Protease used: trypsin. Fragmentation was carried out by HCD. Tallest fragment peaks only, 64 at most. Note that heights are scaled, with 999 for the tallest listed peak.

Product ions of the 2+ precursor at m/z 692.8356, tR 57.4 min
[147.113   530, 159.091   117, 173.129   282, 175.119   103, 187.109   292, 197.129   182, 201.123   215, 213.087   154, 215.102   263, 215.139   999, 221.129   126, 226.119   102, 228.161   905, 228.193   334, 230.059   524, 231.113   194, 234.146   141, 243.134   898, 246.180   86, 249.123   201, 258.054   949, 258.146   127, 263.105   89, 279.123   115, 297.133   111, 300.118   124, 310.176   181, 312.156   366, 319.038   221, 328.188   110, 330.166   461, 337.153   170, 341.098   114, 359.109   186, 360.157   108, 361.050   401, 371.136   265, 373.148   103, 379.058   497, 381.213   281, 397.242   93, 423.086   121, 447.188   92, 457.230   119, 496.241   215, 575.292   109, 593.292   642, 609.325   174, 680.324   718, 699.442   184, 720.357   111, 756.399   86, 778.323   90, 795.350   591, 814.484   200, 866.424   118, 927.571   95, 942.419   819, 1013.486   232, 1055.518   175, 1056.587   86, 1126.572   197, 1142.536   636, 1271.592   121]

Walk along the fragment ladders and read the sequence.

In neutral form, the 2+ precursor at m/z 692.8356 has a mass of 1383.657 Da.

Reading from the C-terminal end, the y series starts at water plus a proton (19.018):
y1 147.113: +128.095 = K
y2 234.146: +87.033 = S
y3 381.213: +147.067 = F
y4 496.241: +115.028 = D
y5 593.292: +97.051 = P
y6 680.324: +87.032 = S
y7 795.350: +115.026 = D
y8 942.419: +147.069 = F
y10 1142.536: +200.117 = perhaps L/I + S, or T + V (order unknown)
What remains between the final y ion and the whole peptide (MH+)? 242.13 = perhaps E + L/I, or K + N (order unknown)

b series (read from the N-terminus; start 1.007, a proton):
b2 243.134: +242.127 = perhaps E + L/I, or K + N (order unknown)
b3 330.166: +87.032 = S

Joining the ladders at b 330.166 and y 942.419: 113.09 = L/I

These singly charged ions give only part of the sequence: <gap 242.127>SLFDSPDFSK. L stands for leucine or isoleucine, which have the same mass.

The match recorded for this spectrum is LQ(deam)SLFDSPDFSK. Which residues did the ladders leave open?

Gap 242.127 -> LQ(deam) (242.127)
Calculated mass 1383.656 Da; observed 1383.657 Da.

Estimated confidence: 99%
Fragment assignments: y1 +K = 147.113, y2 +S = 234.146, y3 +F = 381.213, y4 +D = 496.241, y5 +P = 593.292, y6 +S = 680.324, y7 +D = 795.350, y8 +F = 942.419, y10 +SL = 1142.536, b2 +LQ(deam) = 243.134, b3 +S = 330.166, y7-NH3 = 778.323, b3-H2O = 312.156, a2 = 215.139, internal-SL-CO = 173.129, internal-SL = 201.123, internal-PD = 213.087, internal-FD = 263.105, internal-DSP = 300.118, internal-PDF = 360.157, internal-FDSP = 447.188